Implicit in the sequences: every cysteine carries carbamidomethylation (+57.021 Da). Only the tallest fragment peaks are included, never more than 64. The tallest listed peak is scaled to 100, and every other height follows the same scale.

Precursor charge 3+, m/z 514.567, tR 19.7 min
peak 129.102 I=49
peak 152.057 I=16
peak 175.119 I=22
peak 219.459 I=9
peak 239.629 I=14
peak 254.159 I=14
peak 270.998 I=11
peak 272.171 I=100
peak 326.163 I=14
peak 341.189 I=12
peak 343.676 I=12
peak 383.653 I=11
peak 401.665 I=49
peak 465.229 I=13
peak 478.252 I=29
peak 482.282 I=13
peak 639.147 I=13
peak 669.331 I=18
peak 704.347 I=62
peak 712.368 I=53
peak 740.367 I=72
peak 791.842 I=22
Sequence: SPRPGSSAPEHS(ph)PR - 0.90
Calculated monoisotopic mass: 1540.6784 Da; Explained intensity: 71%; Cleavages seen: 5 of 13; Protein's organism: Homo sapiens; Observed mass: 1540.679 Da; Order not shown by the fragments: S1-R3, P4-S7, P9-S12
Fragment annotation: 272.17 is y2 | 740.37 is b8 | 704.35 is y6-H3PO4 | 712.37 is a8 | 401.67 is y6 2+ | 478.25 is y4-H3PO4 | 175.12 is y1 | 669.33 is b7 | 326.16 is b7-H2O 2+ | 254.16 is y2-H2O | 341.19 is b3

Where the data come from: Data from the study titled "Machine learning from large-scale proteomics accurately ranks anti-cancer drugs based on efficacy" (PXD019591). Sample organism: Homo sapiens. The enzyme used for digestion was trypsin. Data acquired on Q Exactive Plus.